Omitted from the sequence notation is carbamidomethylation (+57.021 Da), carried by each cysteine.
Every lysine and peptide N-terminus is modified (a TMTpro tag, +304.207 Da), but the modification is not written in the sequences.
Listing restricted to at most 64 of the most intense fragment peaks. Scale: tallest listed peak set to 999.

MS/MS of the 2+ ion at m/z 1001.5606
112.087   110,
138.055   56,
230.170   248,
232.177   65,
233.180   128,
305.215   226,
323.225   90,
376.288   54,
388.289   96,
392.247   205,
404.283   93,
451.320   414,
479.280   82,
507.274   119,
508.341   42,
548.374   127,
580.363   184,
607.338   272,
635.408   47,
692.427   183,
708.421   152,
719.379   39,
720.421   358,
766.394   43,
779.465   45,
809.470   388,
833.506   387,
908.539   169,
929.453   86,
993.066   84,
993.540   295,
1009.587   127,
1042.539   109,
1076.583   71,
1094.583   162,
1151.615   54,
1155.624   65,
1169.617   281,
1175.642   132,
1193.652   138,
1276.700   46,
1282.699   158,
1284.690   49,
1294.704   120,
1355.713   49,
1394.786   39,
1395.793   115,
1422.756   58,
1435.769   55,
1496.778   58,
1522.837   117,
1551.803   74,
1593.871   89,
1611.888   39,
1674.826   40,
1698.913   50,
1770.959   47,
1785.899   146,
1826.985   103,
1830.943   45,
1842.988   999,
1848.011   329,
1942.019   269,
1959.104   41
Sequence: SSQLLCTVTQEK
Certainty: firm
Formula: C73[13C]14H150N18[15N]4O28S; Theoretical neutral mass: 2001.1062 Da; Share of listed intensity explained: 53%; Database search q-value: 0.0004; Neutral mass: 2001.107 Da
Explained peaks:
- y1, 451.320
- y4, 809.470
- b5, 833.506
- b4, 720.421
- b6, 993.540
- y7, 1169.617
- b3, 607.338
- intact tag, 305.215
- b1, 392.247
- y2, 580.363
- a4, 692.427
- y5, 908.539
- b7, 1094.583
- y8, 1282.699
- y3, 708.421
- b8, 1193.652
- b8-H2O, 1175.642
- y6, 1009.587
- b9, 1294.704
- y9, 1395.793
- b2, 479.280
- b11, 1551.803
- b7-H2O, 1076.583
- b10, 1422.756
- y7-H2O, 1151.615
- b9-H2O, 1276.700

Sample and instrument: Sample: Python bivittatus. Recorded for this sample: material: heart ventricle tissue; mixed: pooled feeding timepoints (TMT multiplex). Proteins were subjected to digestion with trypsin. MS used: Q Exactive HF-X. Multiply charged fragments may be listed at their singly charged m/z, since the data were charge-deconvoluted.